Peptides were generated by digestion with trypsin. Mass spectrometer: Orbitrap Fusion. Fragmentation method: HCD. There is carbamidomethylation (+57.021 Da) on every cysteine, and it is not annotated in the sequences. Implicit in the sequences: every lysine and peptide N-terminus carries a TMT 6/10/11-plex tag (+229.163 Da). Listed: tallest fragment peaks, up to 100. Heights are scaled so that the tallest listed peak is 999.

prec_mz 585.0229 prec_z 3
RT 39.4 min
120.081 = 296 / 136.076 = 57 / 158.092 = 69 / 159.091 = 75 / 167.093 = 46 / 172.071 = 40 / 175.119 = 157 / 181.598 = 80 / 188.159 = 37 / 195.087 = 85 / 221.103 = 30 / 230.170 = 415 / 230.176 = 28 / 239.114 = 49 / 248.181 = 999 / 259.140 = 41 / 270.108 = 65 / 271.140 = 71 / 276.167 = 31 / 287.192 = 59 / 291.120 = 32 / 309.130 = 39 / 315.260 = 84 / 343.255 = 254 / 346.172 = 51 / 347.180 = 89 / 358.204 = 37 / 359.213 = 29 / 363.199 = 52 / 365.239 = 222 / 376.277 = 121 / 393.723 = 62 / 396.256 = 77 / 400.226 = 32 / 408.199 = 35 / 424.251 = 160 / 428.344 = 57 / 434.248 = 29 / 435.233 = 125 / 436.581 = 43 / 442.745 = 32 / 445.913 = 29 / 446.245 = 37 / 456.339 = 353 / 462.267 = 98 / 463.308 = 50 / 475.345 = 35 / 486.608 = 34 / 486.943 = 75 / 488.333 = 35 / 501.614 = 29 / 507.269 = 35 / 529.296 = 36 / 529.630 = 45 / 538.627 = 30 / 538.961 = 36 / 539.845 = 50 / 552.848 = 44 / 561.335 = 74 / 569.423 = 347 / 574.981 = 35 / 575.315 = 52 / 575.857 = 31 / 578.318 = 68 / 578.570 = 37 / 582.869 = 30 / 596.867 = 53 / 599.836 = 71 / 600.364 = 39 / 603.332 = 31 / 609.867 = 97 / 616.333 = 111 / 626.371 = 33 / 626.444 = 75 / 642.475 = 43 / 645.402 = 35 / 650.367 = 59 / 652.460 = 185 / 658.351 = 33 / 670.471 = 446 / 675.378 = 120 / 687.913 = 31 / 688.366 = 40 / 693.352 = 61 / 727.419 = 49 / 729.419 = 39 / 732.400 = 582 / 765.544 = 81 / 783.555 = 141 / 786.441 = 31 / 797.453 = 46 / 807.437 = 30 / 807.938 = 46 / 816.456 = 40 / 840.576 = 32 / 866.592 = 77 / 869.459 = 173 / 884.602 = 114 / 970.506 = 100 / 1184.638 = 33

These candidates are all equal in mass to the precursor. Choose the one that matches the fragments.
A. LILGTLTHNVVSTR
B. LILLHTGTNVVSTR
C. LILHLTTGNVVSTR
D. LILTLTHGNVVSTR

Answer: D, LILTLTHGNVVSTR. Totals of matched b and y ions: 14 for A, 12 for B, 13 for C and 19 for D.

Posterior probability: 0.99
Explained peaks: 158.092 [y1-NH3]; 167.093 [int. HG-CO]; 172.071 [int. GN]; 175.119 [y1]; 195.087 [int. HG]; 221.103 [int. TH-H2O]; 230.170 [cleaved tag]; 239.114 [int. TH]; 259.140 [y2-NH3]; 271.140 [int. GNV]; 276.167 [y2]; 309.130 [int. HGN]; 315.260 [a1]; 343.255 [b1]; 346.172 [y3-NH3]; 363.199 [y3]; 408.199 [int. HGNV]; 428.344 [a2]; 435.233 [y8++]; 456.339 [b2]; 462.267 [y4]; 539.845 [b8++]; 561.335 [y5]; 569.423 [b3]; 596.867 [b9++]; 642.475 [a4]; 652.460 [b4-H2O]; 658.351 [y6-NH3]; 670.471 [b4]; 675.378 [y6]; 732.400 [y7]; 765.544 [b5-H2O]; 783.555 [b5]; 866.592 [b6-H2O]; 869.459 [y8]; 884.602 [b6]; 970.506 [y9]; 1184.638 [y11]